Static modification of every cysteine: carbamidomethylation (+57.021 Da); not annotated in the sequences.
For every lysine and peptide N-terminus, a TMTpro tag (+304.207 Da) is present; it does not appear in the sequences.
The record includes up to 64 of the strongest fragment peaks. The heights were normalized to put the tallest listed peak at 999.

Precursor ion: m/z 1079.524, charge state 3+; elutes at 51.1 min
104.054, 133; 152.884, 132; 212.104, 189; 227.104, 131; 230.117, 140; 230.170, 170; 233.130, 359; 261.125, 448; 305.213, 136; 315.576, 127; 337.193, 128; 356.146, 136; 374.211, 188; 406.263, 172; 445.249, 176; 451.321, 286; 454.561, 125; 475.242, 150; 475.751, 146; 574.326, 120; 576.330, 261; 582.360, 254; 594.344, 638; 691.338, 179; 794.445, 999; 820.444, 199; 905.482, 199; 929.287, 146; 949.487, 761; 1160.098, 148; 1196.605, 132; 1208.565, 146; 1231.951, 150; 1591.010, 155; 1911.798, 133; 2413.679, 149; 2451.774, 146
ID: TTSPEEMQTQPYIAMDWEPDMK
Estimated probability: 90%
Modified residues: only the fixed ones
Monoisotopic mass: 3235.5373 Da
Matched intensity: 67%
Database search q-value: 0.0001
Protein's organism: Mus musculus
Precursor neutral mass: 3235.550 Da
Order not fixed by the main ion series: T2-S3, P4-E5, M7-Q8, T9-E18, P19-D20
Assigned peaks:
104.054 → M immonium
227.104 → int PE
233.130 → int PY-CO
261.125 → int PY
305.213 → cleaved tag
356.146 → int PEE
374.211 → int PYI
406.263 → b1
445.249 → int PYIA
451.321 → y1
576.330 → b3-H2O
582.360 → y2
594.344 → b3
794.445 → y4
820.444 → b5
905.482 → y5-H2O
949.487 → b6
1208.565 → b8

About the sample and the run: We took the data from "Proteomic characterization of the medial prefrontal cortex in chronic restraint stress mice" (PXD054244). The biological material was derived from Mus musculus. Conditions of this sample: material: medial prefrontal cortex. Peptides were produced with trypsin as the protease. Acquired on Orbitrap Fusion Lumos.